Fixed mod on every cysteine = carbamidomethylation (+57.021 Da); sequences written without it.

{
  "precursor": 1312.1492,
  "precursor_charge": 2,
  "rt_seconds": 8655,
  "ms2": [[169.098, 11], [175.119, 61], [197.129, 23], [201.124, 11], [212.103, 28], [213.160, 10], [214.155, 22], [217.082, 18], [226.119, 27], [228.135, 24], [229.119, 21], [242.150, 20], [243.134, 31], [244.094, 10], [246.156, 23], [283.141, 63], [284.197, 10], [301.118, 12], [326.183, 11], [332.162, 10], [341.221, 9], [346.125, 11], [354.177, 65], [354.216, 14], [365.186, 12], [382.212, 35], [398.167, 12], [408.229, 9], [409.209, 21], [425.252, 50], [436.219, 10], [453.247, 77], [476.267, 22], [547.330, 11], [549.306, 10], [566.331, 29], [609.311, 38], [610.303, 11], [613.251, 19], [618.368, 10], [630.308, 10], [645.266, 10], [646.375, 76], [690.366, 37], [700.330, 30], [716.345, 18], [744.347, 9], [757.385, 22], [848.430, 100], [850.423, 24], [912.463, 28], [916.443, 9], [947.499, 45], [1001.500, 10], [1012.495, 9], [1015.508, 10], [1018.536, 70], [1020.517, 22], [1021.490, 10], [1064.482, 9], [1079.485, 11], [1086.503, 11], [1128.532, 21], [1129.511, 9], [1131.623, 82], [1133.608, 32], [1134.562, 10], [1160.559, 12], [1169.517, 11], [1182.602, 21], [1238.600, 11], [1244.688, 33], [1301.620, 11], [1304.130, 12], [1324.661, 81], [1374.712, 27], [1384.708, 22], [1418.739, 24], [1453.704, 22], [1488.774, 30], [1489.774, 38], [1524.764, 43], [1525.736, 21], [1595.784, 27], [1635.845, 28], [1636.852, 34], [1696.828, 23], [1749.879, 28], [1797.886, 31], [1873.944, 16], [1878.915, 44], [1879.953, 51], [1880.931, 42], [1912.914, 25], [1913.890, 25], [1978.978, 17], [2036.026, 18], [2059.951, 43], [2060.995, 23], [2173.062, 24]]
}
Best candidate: IESQEGLDNFDEILAVSDGIMVAR via the M+2 peak, probability 0.65 / IESQEGLDN[+0.9840]FDEILAVSDGIMVAR via the M+1 peak, probability 0.20 / IESQ[+0.9840]EGLDNFDEILAVSDGIMVAR via the M+1 peak, probability 0.10
Deamidation and a 13C precursor both add about 1 Da.
Assignments (first sequence):
m/z 175.119: y1
m/z 246.156: y2
m/z 476.267: y4
m/z 646.375: y6
m/z 848.430: y8
m/z 947.499: y9
m/z 1018.536: y10
m/z 1131.623: y11
m/z 1488.774: y14
m/z 1635.845: y15
m/z 1749.879: y16
m/z 243.134: b2
m/z 284.197: internal LAV
m/z 1489.774: y14 13C
m/z 1636.852: y15 13C

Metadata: Proteins were subjected to digestion with trypsin. Run on Q Exactive.